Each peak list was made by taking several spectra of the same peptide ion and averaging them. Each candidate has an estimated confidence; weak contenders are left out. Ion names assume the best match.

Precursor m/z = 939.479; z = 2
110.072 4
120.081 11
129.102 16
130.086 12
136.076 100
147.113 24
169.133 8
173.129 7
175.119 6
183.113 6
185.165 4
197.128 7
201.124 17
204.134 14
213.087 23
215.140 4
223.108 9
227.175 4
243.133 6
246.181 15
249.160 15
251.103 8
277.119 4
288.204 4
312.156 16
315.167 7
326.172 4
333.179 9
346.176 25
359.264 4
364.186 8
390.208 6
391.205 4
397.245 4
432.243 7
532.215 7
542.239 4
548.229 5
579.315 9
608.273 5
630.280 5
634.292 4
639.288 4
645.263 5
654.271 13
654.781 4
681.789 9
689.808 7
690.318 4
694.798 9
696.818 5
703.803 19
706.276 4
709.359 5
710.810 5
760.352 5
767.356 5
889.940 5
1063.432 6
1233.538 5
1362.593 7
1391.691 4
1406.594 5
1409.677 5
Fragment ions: 147.11 = y1 | 246.18 = y2 | 359.26 = y3 | 889.94 = y16++ | 197.13 = b2 | 312.16 = b3 | 1063.43 = b10 | 1406.59 = b13 | 129.10 = y1-H2O | 130.09 = y1-NH3 | 169.13 = a2
Match: VPDIGADEVEITEILVK with a potassium ion in place of a proton (+37.956 Da) (unlocalised)
Match probability: 99%
Protein match: Dihydrolipoyllysine-residue acetyltransferase component of pyruvate dehydrogenase complex (aceF, P06959) | Protein positions: 7-23 | Organism: Escherichia coli

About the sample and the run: The sample under study is from Escherichia coli. Fragmented by HCD.